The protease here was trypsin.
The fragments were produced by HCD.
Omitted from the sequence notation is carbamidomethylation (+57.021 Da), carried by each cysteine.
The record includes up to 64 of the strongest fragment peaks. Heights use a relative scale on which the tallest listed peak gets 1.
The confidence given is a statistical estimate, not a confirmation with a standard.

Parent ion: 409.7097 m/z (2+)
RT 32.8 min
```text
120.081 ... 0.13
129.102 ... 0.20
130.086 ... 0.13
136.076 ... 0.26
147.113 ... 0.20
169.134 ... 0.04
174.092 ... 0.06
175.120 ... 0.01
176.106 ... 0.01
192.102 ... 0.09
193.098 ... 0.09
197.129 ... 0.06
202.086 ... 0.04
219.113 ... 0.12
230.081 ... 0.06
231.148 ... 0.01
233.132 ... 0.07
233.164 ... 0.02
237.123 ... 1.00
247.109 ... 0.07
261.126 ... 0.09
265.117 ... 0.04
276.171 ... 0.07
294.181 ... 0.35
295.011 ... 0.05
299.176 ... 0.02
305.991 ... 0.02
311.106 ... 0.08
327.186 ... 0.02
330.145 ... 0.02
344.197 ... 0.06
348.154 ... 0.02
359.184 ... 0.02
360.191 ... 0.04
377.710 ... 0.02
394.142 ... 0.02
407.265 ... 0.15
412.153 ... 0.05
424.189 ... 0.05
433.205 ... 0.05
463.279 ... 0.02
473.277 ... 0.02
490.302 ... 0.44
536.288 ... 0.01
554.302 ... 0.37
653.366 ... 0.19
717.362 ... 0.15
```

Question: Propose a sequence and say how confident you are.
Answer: TYM(ox)LFK (almost certain)

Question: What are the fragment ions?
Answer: a2+ at 237.123, y4-CH4SO+ at 490.302, y4+ at 554.302, y2+ at 294.181, Y immonium at 136.076, y1-H2O+ at 129.102, y1+ at 147.113, y5-CH4SO+ at 653.366, y3+ at 407.265, y5+ at 717.362, F immonium at 120.081, y1-NH3+ at 130.086, int(M(ox)L) at 261.126, int(YM(ox)) at 311.106, int(M(ox)L-CO) at 233.132, y2-H2O+ at 276.171, b2-H2O+ at 247.109, int(YM(ox)L) at 424.189, b3+ at 412.153, b2+ at 265.117, y5++ at 359.184, p-CH4SO++ at 377.710, b3-CH4SO+ at 348.154, b3-H2O+ at 394.142, y5-CH4SO++ at 327.186, y4-H2O+ at 536.288

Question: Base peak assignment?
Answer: m/z 237.123 corresponds to a2+, i.e. the first 2 residues (TY), charge 1+, minus CO.

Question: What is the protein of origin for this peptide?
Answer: Lysosomal proton-coupled steroid conjugate and bile acid symporter SLC46A3 (SLC46A3, Q7Z3Q1), residues 245 to 250.

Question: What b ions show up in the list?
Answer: b2 and b3.

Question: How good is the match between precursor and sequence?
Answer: By calculation the m/z is 409.7095, which means an error of +0.5 ppm.